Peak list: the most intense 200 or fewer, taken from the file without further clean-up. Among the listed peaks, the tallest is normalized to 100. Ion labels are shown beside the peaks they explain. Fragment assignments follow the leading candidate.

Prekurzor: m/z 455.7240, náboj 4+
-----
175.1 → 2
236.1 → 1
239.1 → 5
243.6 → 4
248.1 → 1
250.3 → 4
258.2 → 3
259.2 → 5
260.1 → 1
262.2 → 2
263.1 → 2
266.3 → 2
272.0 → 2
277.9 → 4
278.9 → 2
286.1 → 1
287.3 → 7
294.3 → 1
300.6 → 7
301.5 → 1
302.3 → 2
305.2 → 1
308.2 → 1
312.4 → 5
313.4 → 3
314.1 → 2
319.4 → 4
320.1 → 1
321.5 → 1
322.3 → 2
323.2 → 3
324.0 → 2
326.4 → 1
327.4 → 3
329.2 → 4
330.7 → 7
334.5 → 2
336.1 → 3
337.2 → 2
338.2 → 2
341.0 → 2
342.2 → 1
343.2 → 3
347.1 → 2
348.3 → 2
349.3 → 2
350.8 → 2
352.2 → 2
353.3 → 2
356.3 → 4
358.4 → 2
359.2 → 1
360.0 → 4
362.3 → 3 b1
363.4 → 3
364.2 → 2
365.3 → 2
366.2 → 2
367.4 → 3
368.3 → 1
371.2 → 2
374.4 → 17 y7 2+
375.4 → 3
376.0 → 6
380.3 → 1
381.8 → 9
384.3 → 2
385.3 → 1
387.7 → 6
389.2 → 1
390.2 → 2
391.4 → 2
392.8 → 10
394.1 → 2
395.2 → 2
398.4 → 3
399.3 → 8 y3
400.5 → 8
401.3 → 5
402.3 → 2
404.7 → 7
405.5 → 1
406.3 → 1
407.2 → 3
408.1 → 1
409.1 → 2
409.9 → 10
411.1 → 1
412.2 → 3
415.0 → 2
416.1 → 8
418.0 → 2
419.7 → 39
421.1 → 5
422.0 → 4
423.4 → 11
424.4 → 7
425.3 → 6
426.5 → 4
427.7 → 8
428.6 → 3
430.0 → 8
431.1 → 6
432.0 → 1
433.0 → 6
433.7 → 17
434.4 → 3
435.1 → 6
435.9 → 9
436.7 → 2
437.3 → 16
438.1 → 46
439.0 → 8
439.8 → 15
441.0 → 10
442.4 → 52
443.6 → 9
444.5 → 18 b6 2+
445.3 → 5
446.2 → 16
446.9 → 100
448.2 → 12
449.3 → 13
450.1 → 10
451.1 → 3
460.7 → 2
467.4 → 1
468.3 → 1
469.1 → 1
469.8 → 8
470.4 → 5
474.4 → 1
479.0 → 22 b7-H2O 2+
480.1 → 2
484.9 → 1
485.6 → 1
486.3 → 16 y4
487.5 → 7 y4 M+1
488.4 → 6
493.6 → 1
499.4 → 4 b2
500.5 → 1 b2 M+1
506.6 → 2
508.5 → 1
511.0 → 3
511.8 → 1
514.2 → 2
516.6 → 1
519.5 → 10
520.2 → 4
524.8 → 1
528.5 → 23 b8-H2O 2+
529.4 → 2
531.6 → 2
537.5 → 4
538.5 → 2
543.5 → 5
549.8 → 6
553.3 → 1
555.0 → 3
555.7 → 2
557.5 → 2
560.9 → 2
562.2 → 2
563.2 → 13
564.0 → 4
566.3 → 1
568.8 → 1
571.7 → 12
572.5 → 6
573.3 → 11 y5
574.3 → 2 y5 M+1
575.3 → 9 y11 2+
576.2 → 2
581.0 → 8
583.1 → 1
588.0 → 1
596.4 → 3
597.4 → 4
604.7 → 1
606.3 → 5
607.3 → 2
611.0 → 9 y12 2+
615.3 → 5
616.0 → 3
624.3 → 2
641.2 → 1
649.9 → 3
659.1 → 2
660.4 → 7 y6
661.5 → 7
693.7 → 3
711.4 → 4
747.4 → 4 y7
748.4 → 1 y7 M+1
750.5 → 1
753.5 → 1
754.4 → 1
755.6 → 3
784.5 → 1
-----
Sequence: (tmtpro)-GHTAESSVSSSSSHR
ID confidence: near certain
Formula: C66[13C]7H119N23[15N]2O29
Monoisotopic mass: 1818.8781 Da
Matched intensity: 15%
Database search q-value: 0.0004
Protein: Ankyrin repeat and SAM domain-containing protein 6 (ANKS6, Q68DC2)
Residues: 745-759
Species: Homo sapiens
Residues the ladder does not order: E5-S6, S7-V8, S13-R15

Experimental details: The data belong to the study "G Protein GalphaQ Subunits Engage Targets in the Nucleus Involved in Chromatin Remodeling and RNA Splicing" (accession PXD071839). The sample material stems from Homo sapiens. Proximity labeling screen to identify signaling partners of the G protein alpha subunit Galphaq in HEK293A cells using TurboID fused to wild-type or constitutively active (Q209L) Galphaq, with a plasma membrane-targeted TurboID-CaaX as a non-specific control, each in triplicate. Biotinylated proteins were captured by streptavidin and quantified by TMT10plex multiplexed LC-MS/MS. Conditions of this sample: strain: HEK293A; material: cells; extract: streptavidin pulldown of biotinylated proteins; multiplexed conditions: Galphaq(Q209L)-TurboID, Galphaq(wild type)-TurboID, TurboID-CaaX control. The proteins were cleaved with trypsin. How were the spectra acquired? On Orbitrap Fusion, using CID. Expect fragment mass errors of up to 0.5 m/z.